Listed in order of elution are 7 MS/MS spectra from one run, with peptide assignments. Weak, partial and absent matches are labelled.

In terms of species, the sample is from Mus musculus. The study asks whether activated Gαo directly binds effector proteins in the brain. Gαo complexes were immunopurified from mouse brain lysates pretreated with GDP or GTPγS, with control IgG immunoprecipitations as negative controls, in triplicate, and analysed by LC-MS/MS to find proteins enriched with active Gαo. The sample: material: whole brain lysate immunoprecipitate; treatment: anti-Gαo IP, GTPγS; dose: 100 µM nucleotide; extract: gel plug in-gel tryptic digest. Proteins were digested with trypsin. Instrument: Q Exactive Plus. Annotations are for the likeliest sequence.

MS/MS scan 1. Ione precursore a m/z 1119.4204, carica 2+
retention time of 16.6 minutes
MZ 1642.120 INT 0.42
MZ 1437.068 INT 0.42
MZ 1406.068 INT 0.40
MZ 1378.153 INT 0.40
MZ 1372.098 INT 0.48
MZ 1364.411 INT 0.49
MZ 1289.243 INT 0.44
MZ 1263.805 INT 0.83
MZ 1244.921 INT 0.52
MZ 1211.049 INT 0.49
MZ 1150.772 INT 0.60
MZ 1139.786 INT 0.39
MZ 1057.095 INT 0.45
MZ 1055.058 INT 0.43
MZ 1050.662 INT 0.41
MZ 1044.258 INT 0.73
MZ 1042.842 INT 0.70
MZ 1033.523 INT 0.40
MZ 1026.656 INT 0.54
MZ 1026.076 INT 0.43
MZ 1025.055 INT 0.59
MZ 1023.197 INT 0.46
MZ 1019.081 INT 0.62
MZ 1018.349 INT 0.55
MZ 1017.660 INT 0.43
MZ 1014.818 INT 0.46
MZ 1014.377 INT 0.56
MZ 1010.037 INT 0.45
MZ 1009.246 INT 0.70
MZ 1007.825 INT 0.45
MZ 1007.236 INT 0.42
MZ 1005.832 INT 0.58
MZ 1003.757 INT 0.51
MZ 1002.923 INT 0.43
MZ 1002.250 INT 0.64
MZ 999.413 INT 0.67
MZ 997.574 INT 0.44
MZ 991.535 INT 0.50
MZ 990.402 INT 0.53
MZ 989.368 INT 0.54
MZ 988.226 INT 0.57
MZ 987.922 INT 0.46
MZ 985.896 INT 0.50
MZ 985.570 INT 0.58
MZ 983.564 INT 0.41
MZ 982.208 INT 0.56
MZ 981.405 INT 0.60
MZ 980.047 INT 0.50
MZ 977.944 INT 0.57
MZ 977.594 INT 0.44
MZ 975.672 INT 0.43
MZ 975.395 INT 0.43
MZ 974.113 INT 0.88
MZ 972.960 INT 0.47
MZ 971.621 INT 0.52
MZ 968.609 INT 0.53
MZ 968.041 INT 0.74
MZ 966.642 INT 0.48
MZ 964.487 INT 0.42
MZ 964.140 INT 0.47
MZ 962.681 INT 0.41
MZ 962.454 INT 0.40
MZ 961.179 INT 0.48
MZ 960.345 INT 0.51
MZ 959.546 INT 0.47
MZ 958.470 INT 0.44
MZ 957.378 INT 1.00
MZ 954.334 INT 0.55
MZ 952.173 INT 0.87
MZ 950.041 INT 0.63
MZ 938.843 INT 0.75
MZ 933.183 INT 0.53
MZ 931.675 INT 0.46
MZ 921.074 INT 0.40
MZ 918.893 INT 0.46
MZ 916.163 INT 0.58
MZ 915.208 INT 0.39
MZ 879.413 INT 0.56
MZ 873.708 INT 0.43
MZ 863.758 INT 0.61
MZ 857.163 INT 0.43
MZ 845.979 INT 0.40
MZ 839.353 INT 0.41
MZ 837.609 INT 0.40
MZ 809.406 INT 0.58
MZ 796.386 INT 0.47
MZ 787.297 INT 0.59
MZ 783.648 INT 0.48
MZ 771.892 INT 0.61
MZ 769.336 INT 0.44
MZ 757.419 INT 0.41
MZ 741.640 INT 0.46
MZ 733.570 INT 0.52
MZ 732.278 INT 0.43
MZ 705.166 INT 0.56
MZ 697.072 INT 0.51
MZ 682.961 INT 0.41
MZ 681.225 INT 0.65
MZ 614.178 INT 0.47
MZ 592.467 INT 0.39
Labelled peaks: none made
Hits: no confident match
Observed mass: 2236.826 Da

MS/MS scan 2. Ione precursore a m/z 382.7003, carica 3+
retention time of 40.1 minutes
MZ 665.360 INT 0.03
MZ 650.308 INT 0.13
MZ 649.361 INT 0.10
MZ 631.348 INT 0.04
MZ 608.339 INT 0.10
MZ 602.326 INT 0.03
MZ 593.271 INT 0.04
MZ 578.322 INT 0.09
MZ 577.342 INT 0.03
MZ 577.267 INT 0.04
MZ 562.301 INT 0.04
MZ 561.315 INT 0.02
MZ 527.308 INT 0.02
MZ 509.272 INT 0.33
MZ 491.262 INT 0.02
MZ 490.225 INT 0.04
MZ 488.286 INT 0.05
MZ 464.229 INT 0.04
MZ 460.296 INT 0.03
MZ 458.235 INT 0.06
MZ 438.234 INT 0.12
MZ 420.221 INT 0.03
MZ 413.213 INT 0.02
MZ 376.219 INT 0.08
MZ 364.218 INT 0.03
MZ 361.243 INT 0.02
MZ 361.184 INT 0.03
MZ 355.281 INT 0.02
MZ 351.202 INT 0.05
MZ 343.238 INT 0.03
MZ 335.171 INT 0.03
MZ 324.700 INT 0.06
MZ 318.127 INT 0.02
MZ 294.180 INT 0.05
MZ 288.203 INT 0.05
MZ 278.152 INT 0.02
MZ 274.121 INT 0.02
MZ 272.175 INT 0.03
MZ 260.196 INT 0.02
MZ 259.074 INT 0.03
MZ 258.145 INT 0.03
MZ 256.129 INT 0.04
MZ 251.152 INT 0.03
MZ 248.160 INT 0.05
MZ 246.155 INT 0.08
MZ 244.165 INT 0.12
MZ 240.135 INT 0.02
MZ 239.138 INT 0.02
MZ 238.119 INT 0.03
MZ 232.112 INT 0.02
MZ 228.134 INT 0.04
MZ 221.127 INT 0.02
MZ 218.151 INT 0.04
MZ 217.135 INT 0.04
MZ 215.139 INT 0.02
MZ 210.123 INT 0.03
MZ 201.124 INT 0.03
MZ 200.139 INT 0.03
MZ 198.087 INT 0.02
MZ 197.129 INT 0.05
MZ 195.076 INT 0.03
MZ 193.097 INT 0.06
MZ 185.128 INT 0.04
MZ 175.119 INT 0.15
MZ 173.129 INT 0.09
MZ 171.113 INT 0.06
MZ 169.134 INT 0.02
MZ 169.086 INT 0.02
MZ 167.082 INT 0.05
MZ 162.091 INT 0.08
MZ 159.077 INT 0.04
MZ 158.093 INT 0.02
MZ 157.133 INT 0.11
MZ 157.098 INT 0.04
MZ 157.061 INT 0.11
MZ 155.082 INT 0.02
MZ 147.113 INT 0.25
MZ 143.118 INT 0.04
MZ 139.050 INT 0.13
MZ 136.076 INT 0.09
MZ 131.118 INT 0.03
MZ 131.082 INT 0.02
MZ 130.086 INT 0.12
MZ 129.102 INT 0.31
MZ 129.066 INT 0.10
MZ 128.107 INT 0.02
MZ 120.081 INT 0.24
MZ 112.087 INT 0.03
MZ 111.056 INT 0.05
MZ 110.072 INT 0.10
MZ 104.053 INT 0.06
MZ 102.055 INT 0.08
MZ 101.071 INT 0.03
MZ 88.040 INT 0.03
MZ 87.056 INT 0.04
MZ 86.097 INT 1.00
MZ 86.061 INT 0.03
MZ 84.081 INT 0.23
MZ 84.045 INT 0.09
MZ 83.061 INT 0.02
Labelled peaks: none made
Hits: unknown
Observed mass: 1145.079 Da

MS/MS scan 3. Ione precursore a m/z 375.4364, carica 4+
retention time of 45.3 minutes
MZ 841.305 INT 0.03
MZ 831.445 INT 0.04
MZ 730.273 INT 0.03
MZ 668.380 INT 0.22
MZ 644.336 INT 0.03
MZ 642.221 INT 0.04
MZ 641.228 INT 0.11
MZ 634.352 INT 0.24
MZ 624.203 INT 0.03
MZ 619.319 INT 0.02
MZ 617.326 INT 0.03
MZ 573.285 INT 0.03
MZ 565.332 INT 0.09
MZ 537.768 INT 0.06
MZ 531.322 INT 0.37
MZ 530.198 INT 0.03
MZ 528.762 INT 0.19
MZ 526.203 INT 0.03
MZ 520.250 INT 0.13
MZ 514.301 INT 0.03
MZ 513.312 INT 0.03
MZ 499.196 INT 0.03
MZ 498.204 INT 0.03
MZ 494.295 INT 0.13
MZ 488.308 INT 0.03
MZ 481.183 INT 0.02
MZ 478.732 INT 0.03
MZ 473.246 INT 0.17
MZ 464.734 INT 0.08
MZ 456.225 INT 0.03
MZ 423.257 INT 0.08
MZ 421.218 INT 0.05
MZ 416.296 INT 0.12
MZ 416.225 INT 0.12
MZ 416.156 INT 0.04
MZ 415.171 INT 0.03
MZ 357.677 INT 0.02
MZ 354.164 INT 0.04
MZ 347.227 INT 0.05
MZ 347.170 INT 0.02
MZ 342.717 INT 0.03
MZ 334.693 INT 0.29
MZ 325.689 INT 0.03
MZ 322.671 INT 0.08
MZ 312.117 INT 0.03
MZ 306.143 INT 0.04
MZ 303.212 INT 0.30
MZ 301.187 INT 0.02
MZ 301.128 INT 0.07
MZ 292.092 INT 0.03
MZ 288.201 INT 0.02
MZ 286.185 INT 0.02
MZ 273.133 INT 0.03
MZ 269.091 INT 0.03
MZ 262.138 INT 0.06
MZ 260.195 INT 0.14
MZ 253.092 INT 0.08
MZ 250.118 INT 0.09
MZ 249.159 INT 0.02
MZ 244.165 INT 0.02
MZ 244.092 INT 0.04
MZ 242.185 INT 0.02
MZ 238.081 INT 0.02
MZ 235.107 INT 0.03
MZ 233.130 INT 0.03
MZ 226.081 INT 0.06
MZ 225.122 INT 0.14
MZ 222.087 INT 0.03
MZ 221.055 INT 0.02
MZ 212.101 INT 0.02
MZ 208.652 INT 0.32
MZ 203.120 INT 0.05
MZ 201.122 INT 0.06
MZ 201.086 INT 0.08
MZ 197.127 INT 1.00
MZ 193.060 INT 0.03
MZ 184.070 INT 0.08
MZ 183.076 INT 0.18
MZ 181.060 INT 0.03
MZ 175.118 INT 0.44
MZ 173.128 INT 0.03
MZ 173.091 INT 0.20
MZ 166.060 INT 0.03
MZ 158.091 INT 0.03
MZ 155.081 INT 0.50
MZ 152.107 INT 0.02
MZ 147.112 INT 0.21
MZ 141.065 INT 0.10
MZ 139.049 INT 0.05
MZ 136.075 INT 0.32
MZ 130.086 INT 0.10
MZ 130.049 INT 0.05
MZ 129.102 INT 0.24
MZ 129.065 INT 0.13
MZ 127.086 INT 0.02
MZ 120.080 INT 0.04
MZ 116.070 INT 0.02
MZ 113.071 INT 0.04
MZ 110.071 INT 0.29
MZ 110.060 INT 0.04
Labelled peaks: none made
Hits: no reliable match
Observed mass: 1497.716 Da

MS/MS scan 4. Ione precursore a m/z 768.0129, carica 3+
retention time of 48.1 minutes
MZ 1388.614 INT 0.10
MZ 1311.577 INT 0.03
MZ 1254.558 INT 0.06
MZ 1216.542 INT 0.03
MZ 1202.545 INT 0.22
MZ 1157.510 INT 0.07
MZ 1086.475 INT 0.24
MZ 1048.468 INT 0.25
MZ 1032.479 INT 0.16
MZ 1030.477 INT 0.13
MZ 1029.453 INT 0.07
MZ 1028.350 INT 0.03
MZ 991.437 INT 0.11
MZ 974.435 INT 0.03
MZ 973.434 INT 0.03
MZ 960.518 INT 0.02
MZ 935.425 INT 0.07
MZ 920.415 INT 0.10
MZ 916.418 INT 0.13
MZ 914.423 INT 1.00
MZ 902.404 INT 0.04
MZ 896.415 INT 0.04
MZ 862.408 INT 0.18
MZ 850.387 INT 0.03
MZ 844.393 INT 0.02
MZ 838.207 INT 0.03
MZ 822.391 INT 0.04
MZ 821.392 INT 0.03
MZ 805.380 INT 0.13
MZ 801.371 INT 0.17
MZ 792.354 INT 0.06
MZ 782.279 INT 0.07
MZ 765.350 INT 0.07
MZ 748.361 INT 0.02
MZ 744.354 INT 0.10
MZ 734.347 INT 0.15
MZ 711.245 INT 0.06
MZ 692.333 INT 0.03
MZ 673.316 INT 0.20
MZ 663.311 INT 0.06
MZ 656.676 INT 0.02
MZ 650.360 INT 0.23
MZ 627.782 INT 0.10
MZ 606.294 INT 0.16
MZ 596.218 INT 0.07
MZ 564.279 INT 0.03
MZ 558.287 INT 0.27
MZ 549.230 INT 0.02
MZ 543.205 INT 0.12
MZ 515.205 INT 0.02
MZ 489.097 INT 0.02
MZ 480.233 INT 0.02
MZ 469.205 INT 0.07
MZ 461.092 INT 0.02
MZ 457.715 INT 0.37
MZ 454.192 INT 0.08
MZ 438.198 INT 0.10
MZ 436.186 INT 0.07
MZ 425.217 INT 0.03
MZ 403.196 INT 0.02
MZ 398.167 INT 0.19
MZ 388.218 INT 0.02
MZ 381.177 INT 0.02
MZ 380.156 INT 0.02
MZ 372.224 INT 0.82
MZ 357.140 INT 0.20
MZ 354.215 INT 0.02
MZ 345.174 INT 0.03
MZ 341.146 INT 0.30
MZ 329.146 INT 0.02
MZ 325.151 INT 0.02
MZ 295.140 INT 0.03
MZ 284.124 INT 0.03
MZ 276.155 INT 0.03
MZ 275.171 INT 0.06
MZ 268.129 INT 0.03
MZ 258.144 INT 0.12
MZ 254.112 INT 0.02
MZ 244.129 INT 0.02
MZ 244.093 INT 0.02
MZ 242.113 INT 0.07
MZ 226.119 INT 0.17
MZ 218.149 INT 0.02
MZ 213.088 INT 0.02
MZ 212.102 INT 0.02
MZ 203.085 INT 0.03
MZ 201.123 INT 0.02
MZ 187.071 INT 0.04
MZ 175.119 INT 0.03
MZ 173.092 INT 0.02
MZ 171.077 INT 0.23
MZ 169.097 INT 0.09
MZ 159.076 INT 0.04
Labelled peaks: none made
Hits: no confident match
Observed mass: 2301.017 Da

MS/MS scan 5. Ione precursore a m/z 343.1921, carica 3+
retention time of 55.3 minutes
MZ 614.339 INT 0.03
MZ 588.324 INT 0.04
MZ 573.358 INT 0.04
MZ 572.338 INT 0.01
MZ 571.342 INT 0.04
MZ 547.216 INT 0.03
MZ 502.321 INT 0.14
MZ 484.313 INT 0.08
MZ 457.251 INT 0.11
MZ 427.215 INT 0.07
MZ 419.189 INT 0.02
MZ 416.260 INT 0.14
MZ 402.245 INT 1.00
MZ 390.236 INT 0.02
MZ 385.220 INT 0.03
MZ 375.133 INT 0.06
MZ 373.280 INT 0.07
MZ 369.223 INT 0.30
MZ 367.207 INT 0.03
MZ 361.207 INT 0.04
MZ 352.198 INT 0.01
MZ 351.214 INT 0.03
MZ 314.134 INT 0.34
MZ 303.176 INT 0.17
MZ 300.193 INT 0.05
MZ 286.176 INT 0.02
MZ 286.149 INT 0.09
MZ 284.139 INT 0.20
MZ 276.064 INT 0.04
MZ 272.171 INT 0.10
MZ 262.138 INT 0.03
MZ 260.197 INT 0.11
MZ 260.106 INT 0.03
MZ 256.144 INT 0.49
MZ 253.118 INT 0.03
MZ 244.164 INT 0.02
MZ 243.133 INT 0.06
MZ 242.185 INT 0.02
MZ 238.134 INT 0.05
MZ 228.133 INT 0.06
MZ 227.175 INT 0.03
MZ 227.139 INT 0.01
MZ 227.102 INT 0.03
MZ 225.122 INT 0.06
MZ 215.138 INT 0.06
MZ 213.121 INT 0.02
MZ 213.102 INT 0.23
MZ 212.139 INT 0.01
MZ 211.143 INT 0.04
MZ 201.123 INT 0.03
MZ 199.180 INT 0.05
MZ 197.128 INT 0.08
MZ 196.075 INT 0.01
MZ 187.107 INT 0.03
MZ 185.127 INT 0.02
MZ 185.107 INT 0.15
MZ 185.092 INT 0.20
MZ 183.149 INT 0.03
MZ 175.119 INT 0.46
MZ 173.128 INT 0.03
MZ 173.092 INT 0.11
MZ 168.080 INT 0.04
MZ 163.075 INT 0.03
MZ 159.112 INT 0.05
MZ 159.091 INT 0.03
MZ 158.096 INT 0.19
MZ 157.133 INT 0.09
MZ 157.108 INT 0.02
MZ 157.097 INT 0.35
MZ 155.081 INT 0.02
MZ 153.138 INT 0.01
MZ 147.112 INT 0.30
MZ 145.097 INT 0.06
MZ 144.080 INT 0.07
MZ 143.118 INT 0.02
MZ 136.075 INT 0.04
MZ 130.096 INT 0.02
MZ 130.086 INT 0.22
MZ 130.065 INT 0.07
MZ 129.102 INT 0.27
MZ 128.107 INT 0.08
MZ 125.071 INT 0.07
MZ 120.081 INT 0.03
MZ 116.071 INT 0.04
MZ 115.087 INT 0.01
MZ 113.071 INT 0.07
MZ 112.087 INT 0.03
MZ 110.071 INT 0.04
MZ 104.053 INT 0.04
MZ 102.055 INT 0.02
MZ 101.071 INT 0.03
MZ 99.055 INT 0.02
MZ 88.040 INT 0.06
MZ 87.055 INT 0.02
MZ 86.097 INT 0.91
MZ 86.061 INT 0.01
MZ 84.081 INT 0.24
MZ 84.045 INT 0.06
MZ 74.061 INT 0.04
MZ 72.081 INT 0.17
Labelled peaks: none made
Hits: no confident match
Observed mass: 1026.554 Da

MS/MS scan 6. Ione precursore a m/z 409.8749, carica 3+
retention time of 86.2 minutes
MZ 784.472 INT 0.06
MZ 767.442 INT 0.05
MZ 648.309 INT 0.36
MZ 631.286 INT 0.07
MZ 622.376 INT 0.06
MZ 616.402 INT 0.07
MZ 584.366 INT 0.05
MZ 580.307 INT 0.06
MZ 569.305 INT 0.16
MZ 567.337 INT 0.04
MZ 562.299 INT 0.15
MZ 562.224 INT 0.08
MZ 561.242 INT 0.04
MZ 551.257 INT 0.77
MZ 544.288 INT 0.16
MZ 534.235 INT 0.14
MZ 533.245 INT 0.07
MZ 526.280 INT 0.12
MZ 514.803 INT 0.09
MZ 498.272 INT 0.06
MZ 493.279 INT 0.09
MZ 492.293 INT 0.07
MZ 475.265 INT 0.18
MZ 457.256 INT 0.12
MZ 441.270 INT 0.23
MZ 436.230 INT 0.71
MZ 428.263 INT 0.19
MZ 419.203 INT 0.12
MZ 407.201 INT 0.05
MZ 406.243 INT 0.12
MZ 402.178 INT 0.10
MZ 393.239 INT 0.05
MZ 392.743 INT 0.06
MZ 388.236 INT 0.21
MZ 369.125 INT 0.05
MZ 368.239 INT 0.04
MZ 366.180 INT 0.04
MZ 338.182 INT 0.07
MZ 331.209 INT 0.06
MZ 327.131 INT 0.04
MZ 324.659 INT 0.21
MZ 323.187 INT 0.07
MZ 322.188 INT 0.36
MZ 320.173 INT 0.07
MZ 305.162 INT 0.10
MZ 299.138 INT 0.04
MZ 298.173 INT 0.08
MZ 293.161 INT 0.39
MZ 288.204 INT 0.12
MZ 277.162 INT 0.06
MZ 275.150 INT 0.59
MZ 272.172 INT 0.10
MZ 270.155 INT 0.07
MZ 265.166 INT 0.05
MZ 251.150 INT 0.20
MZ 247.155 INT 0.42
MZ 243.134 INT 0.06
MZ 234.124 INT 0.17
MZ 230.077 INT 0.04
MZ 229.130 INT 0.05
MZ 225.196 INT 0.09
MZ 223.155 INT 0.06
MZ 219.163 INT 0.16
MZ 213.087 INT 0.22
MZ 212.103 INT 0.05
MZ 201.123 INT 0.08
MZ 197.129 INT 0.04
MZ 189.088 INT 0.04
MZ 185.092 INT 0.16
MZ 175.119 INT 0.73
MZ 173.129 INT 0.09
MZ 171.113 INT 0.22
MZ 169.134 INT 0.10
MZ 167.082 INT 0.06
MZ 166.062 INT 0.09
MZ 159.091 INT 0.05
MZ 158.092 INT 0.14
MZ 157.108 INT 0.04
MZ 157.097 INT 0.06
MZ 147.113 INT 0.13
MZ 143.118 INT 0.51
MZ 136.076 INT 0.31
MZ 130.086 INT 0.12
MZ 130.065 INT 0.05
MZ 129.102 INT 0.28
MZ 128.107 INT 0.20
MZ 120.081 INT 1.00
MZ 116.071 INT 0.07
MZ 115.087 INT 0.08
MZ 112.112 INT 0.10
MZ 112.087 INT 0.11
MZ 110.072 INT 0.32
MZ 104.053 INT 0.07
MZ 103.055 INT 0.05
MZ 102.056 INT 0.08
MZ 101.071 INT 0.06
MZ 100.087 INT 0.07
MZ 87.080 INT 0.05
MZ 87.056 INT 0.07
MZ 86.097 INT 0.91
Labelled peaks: none made
Hits: no peptide assigned
Observed mass: 1226.603 Da

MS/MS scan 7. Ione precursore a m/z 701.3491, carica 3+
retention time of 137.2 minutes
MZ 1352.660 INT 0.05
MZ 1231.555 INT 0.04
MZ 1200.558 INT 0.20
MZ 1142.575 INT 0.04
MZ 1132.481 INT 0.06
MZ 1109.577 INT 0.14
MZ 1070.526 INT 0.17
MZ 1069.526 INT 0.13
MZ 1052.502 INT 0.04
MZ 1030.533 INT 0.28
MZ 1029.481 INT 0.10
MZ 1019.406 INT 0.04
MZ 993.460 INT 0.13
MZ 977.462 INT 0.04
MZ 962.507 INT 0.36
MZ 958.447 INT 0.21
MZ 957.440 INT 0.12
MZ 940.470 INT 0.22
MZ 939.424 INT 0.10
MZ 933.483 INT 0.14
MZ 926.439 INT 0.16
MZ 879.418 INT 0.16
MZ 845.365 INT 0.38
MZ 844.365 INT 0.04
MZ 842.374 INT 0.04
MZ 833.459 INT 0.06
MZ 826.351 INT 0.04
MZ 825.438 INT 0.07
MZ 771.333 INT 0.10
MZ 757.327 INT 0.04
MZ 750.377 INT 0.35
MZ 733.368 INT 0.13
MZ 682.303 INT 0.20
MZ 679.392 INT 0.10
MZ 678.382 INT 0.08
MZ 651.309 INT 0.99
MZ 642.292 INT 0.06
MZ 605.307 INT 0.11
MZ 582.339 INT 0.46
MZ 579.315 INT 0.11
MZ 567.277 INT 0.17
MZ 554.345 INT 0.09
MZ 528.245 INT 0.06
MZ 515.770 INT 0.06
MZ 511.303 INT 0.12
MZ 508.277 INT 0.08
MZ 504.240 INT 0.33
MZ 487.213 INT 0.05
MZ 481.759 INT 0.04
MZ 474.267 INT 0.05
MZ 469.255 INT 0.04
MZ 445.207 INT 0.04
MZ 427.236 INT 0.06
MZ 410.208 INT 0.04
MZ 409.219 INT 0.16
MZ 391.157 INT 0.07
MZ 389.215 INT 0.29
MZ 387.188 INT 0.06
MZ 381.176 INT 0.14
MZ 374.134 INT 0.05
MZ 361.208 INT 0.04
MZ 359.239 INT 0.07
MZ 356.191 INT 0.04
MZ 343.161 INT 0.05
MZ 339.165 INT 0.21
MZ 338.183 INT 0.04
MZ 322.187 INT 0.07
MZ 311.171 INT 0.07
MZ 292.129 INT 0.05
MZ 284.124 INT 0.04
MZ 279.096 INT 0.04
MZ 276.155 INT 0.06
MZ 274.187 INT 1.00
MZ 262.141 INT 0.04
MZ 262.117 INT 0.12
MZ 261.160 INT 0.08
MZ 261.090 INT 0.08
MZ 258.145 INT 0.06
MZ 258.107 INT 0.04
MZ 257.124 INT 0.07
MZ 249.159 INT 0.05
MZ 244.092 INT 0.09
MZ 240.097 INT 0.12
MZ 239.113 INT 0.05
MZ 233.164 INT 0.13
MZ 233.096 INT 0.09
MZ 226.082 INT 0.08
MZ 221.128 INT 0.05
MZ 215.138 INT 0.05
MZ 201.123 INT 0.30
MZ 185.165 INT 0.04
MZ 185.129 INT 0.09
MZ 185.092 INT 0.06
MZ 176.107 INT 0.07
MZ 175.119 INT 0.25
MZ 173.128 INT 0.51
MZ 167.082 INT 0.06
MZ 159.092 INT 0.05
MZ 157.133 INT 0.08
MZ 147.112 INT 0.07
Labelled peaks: none made
Hits: unknown
Observed mass: 2101.025 Da